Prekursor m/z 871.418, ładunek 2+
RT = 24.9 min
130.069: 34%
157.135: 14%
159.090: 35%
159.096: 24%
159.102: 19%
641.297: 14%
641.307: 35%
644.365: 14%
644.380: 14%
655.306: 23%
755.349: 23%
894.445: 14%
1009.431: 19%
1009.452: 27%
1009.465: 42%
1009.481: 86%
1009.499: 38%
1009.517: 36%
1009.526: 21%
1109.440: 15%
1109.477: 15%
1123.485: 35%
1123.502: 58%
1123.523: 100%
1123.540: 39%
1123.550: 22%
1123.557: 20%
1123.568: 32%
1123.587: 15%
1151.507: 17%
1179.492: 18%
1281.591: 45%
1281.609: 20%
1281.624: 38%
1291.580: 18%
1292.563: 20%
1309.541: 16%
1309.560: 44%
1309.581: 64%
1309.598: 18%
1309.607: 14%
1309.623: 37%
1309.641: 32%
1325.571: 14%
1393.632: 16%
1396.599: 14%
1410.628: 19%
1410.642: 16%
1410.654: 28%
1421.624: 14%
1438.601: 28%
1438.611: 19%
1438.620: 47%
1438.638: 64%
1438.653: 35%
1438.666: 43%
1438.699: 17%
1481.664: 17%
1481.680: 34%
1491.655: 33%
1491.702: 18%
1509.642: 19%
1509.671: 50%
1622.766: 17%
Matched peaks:
644.380 b6
1009.499 b9
1123.540 b10
1309.623 b11
655.306 b11^2
1438.666 b12
1509.671 b13
755.349 b13^2
1622.766 b14
1421.624 b12-17
1491.702 b13-18
1281.624 a11
159.090 immonium W
Possible peptides:
#1 LSSLSRYSDNWEAIT, 99%
Modified residues: none; Chemical formula: C76H116N20O27; Theoretical neutral mass: 1740.8319 Da; Share of listed intensity explained: 21%; Backbone bonds with an ion: 7 of 14; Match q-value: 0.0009; Protein's organism: Homo sapiens

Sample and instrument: Sample: Homo sapiens. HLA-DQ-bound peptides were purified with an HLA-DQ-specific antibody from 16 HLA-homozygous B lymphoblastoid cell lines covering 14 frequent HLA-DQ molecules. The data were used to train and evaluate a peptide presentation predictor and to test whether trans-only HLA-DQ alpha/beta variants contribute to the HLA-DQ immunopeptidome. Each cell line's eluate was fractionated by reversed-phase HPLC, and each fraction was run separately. The peptides were analyzed without enzymatic digestion. The peptides were measured on TripleTOF 5600.